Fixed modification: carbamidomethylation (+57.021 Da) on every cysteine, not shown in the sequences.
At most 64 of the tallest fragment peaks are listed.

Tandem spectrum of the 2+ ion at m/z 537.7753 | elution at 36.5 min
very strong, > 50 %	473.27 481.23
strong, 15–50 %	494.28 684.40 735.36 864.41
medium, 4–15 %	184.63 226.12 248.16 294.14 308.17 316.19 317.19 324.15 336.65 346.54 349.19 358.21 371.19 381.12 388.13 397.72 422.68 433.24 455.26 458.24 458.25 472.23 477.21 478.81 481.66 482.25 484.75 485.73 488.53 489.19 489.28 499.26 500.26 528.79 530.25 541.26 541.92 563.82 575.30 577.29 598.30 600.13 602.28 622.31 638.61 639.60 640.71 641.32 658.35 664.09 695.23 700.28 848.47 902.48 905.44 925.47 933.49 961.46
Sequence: IPEFDPGATK (confidence 0.99)
PTMs: none | Mass error: -3.0 ppm | Matched intensity: 45% | Order taken from the database: F4-D5, P6-A8, T9-K10
Ion assignments:
internal-PGA 226.12
y2 248.16
y4-H2O 358.21
y5-H2O 455.26
y9-H2O^2+ 472.23
y5 473.27
y9^2+ 481.23
internal-PEFD 489.19
b5 602.28
y7 735.36
y8 864.41
y9 961.46

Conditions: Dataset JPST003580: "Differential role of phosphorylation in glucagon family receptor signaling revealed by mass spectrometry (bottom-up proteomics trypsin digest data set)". Species of origin: Homo sapiens. Conditions of this sample: strain: FreeStyle 293-F; material: cells; treatment: GIP (1-42); dose: 1 µM; time: 10 min. The peptides result from digestion with trypsin.